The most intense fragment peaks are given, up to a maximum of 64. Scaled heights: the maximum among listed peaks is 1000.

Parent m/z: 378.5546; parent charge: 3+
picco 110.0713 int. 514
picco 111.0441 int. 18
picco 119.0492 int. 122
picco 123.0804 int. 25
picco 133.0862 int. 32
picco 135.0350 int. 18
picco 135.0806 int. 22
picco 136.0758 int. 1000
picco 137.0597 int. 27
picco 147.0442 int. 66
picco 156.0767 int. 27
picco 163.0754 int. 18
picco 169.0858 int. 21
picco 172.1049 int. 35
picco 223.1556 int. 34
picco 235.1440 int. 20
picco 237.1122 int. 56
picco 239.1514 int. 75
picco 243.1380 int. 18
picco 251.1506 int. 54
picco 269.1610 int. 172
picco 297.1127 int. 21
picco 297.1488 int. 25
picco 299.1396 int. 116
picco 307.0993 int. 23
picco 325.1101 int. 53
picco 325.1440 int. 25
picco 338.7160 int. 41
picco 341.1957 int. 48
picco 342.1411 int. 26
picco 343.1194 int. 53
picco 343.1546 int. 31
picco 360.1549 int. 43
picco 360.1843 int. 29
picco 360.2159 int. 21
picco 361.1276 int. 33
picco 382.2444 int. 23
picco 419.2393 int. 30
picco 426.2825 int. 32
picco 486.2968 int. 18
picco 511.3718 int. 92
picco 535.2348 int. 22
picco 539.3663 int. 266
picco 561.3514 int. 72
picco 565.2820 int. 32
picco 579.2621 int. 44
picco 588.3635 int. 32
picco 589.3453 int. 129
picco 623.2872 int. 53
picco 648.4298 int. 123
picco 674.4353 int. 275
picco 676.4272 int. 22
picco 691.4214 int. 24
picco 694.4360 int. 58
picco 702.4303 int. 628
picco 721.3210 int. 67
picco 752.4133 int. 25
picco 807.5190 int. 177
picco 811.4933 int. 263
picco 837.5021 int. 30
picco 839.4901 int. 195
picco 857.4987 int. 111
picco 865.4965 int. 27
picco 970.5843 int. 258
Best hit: YYVRAVLHL - 95%
Modifications: none
Molecular formula: C55H84N14O12
Source protein: Cytochrome b-245 light chain (CYBA, P13498)
Position in protein: 87-95
Residues whose order the peaks leave open: V3-V6, H8-L9
Annotation:
m/z 269.1610: y2+
m/z 382.2444: y3+
m/z 807.5190: y7+
m/z 970.5843: y8+
m/z 752.4133: b6+
m/z 865.4965: b7+
m/z 251.1506: y2-H2O+
m/z 691.4214: y6-NH3+
m/z 565.2820: b4-NH3+
m/z 299.1396: a2+
m/z 837.5021: a7+
m/z 419.2393: int(YVR)
m/z 426.2825: int(VRAV)
m/z 110.0713: H immonium
m/z 136.0758: Y immonium

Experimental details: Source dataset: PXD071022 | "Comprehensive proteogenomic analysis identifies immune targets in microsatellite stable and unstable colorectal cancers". The sample derives from Homo sapiens. Conditions of this sample: material: primary tumor tissue (sigmoid colon); clinical group: colon adenocarcinoma; extract: HLA class I peptides (W6/32 immunoprecipitation). No protease was added before measurement. The mass spectrometer was Orbitrap Ascend.